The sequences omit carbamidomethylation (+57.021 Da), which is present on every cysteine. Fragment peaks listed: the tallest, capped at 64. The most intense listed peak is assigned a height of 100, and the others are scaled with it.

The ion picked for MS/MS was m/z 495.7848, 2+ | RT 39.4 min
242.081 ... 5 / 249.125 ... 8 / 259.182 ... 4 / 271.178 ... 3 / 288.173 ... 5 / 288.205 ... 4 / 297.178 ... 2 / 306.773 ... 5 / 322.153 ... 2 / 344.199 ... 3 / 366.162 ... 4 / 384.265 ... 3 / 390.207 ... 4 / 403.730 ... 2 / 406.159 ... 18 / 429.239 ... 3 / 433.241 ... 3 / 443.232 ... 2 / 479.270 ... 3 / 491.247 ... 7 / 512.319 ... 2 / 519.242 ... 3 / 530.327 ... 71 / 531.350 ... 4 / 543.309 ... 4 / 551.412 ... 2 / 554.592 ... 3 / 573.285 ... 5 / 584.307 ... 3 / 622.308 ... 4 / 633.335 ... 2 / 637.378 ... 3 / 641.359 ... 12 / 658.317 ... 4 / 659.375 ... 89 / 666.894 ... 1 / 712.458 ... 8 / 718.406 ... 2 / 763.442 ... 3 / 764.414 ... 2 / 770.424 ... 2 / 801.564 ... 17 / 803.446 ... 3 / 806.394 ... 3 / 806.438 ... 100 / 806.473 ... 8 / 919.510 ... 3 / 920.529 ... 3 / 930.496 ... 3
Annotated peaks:
806.438: y6
659.375: y5
530.327: y4
406.159: internal-FEE
641.359: y5-H2O
288.205: y2
919.510: y7
384.265: y3-NH3
519.242: internal-LFEE
271.178: y2-NH3
512.319: y4-H2O
403.730: y6²⁺
443.232: b4-H2O
Best hit: ALFEEIIR
Confidence: 99%
Next best: nothing close
Formula: C46H75N11O13
Monoisotopic mass: 989.5546 Da
Matched intensity: 68%
From protein: DNA 3'-5' helicase (addA, A0A0H3CCR6)
Measured neutral mass: 989.555 Da
Order taken from the database: E5-I6, I7-R8

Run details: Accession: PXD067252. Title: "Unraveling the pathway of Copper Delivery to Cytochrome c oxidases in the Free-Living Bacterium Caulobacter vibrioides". The sample derives from Caulobacter vibrioides NA1000. Sample conditions: strain: NA1000; material: whole cells. Proteins were cut into peptides with trypsin. Instrument: timsTOF Pro.